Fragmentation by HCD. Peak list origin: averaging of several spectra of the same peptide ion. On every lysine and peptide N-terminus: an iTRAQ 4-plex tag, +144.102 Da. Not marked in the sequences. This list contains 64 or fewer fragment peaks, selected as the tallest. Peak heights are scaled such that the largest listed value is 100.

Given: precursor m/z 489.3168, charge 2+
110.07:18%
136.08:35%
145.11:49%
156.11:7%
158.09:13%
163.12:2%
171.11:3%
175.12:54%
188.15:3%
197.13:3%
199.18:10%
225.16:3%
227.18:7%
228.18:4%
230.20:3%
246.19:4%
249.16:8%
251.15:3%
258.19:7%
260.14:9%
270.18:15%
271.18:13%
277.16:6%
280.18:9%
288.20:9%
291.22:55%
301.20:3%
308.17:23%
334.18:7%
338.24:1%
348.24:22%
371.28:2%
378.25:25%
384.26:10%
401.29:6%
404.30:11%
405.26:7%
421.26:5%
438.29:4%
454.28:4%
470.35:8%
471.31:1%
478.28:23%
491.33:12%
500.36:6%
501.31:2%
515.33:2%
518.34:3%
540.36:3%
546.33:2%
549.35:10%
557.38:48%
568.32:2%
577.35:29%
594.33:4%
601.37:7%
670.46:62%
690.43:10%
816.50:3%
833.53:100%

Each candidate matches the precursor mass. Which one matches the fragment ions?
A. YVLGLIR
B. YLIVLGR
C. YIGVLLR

C = YIGVLLR. Tally of matched b and y ions: 7 for A, 5 for B and 11 for C.

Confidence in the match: confident
Fragment matches: [(136.08, "Imm-Y"), (145.11, "intact tag"), (158.09, "y1-NH3"), (171.11, "int(IG)"), (175.12, "y1"), (199.18, "int(LL-CO)"), (227.18, "int(LL)"), (270.18, "int(IGV)"), (271.18, "y2-NH3"), (280.18, "a1"), (288.20, "y2"), (308.17, "b1"), (384.26, "y3-NH3"), (401.29, "y3"), (421.26, "b2"), (478.28, "b3"), (500.36, "y4"), (540.36, "y5-NH3"), (549.35, "a4"), (557.38, "y5"), (577.35, "b4"), (670.46, "y6"), (690.43, "b5")]